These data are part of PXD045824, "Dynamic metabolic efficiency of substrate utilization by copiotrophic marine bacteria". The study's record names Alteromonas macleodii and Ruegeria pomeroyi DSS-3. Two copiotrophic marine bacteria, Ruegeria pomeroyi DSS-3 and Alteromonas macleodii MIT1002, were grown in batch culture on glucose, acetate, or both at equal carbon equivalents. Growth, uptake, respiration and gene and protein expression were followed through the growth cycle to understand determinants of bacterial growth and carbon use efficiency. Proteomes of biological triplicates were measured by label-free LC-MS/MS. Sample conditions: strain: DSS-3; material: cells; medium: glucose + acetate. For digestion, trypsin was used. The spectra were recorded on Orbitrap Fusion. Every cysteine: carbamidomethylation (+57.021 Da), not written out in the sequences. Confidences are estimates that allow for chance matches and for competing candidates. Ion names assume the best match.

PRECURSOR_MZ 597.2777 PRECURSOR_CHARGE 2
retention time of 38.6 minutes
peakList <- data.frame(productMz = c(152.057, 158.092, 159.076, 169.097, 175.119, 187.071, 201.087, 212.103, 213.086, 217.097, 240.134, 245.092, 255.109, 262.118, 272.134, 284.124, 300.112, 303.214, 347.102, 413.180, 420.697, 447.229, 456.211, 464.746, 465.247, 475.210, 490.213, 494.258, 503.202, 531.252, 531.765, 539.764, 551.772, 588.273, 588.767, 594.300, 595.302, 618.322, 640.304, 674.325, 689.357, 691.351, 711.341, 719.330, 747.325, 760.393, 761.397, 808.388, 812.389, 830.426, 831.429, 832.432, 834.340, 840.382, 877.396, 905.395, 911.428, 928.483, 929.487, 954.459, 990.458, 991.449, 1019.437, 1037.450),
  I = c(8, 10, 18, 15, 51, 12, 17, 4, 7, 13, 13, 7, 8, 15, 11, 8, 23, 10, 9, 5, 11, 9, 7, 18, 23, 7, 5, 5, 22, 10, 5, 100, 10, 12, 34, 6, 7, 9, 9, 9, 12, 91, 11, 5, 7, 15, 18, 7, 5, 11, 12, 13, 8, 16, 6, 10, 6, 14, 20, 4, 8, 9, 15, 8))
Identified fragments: y1 = 175.119, y4 = 447.229, y5 = 594.300, y6 = 691.351, y9²⁺ = 539.764, b2 = 187.071, b3 = 347.102, b4 = 503.202, b6 = 747.325, b8 = 905.395, b9 = 1019.437, y1-NH3 = 158.092, y2-NH3 = 272.134, y6-NH3 = 674.325, y7-NH3 = 830.426, y8-NH3 = 990.458, y9-NH3²⁺ = 531.252, a2 = 159.076, a4 = 475.210, a6 = 719.330, a8 = 877.396, parent-H2O²⁺ = 588.273, parent-NH3²⁺ = 588.767, y7-NH3+i = 831.429
Rank 1: DACRPFSANR
Probability correct: 0.99
Mods: only the fixed ones | Calculated mass: 1192.5407 Da | Error: +0.1 ppm | Matched intensity: 53% | Backbone bonds with an ion: 8 of 9 | From protein: Nodulation protein E (SPO1932, Q5LS38) | Location: 210-219 | Neutral mass: 1192.541 Da